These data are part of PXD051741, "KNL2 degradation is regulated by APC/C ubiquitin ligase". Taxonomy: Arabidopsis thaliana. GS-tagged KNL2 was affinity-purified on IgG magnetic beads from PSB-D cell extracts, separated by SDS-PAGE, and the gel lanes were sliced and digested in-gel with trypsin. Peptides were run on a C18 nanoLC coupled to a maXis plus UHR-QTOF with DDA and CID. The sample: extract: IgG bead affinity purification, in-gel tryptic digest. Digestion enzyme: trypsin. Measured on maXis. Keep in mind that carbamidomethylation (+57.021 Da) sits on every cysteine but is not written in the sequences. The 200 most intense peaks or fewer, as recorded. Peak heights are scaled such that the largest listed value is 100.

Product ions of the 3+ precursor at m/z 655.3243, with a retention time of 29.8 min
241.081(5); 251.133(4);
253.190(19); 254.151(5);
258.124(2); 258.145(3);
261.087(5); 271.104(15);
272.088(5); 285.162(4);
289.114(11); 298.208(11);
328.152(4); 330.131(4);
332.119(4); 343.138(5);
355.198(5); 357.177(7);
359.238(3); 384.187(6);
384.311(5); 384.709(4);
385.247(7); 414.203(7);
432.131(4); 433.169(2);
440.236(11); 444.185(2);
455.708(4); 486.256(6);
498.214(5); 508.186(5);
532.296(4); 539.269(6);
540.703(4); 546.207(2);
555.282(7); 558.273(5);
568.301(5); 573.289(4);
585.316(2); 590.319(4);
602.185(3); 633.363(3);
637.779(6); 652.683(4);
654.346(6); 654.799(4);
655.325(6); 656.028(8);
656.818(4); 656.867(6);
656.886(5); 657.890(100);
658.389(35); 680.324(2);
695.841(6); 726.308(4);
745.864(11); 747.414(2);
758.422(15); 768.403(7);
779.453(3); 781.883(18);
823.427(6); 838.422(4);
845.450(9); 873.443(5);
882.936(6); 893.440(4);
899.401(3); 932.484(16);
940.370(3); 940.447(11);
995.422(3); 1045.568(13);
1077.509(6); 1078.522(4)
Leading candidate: SNSIATEALHGDISQHQR [90%]
Modified residues: none
Chemical formula: C80H130N28O30
Calculated mass: 1962.9508 Da
Precursor error: +0.2 ppm
Intensity explained: 22%
Backbone bonds with an ion: 8 of 17
Specificity: one end was not made by the enzyme
Residues the ladder does not order: S1-S3, A5-T6, E7-L9, G11-D12, I13-S14, H16-R18
Ion assignments: 781.883 y(14)++, 271.104 b(3)-H2O+, 289.114 b(3)+, 940.447 y(8)+, 440.236 y(3)+, 768.403 y(6)+, 695.841 y(12)++, 655.325 precursor+++, 384.187 b(4)-H2O+, 1077.509 y(9)+, 539.269 y(9)++, 873.443 y(16)-NH3++, 272.088 b(3)-NH3+, 568.301 y(4)+, 384.709 y(6)++, 838.422 y(15)++